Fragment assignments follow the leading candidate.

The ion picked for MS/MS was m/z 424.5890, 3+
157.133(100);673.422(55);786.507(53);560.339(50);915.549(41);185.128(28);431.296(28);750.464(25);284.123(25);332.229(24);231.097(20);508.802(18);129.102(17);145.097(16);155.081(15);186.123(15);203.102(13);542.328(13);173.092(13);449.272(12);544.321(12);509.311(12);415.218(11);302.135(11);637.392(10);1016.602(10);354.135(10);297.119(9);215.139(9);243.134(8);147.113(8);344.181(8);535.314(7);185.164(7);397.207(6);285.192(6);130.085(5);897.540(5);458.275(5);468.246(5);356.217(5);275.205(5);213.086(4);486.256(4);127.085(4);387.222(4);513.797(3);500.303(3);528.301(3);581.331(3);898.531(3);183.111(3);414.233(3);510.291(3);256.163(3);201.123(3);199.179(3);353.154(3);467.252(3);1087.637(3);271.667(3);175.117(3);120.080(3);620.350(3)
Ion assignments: 157.133 (a(2)), 673.422 (y(6)), 786.507 (y(7)), 560.339 (y(5)), 915.549 (y(8)), 185.128 (b(2)), 431.296 (y(4)), 284.123 (int ATE-H2O), 332.229 (y(3)), 231.097 (int TE), 508.802 (y(9) 2+), 129.102 (y(1)-H2O), 145.097 (int AT-CO), 155.081 (int AT-H2O), 186.123 (int GK), 203.102 (int TE-CO), 542.328 (y(5)-H2O), 173.092 (int AT), 449.272 (y(8)-H2O 2+), 544.321 (y(10) 2+), 415.218 (int LATE), 302.135 (int ATE), 1016.602 (y(9)), 215.139 (int EL-CO), 243.134 (int EL), 147.113 (y(1)), 344.181 (int TEL), 535.314 (y(10)-H2O 2+), 285.192 (int VGK), 130.085 (y(1)-NH3), 897.540 (y(8)-H2O), 458.275 (y(8) 2+), 468.246 (b(5)-H2O), 356.217 (int ELI), 275.205 (y(2)), 213.086 (int TE-H2O), 486.256 (b(5)), 581.331 (b(6)-H2O), 898.531 (y(8)-NH3), 414.233 (int EVGK), 256.163 (b(3)), 1087.637 (y(10)), 271.667 (y(5)-H2O 2+)
Proposed sequence: ALATELIEVGKK (very high)
Matched intensity: 85% | Bond coverage: 10 of 11 | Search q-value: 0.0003 | Measured neutral mass: 1270.745 Da | Stretches of unproven order: A1-L2

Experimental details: Enzyme used for proteolysis: trypsin. Spectra were acquired by HCD fragmentation; the instrument was LTQ Orbitrap Elite.